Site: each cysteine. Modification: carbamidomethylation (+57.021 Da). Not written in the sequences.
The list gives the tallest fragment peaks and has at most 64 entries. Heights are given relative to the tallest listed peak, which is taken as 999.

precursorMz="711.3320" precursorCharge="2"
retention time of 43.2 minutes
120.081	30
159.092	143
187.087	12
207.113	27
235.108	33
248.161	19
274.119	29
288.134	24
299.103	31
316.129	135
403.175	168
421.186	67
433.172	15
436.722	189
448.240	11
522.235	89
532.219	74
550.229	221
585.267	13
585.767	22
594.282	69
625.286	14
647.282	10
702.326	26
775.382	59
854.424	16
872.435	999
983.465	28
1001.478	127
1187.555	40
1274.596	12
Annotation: 120.081 immonium F, 159.092 immonium W, 207.113 a2, 235.108 b2, 248.161 y2, 274.119 SW internal, 288.134 WE-CO internal, 316.129 WE internal, 403.175 b3-H2O, 421.186 b3, 436.722 y8^2+, 448.240 y4, 522.235 a4, 532.219 b4-H2O, 550.229 b4, 585.767 y10-NH3^2+, 594.282 y10^2+, 625.286 PPTEAE internal, 647.282 b5, 702.326 precursor-H2O^2+, 775.382 y7, 854.424 y8-H2O, 872.435 y8, 983.465 y9-H2O, 1001.478 y9, 1187.555 y10, 1274.596 y11
Peptide: FSWEPPTEAETK
Match confidence: 0.99
Elemental formula: C65H92N14O22 | Calculated monoisotopic mass: 1420.6511 Da | Backbone bonds with an ion: 7 of 11 | Protein's organism: Homo sapiens | Precursor neutral mass: 1420.649 Da | Residues the ladder does not order: P6-E8, A9-E10, T11-K12

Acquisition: Taxonomy: Homo sapiens. Fragmentation was carried out by HCD.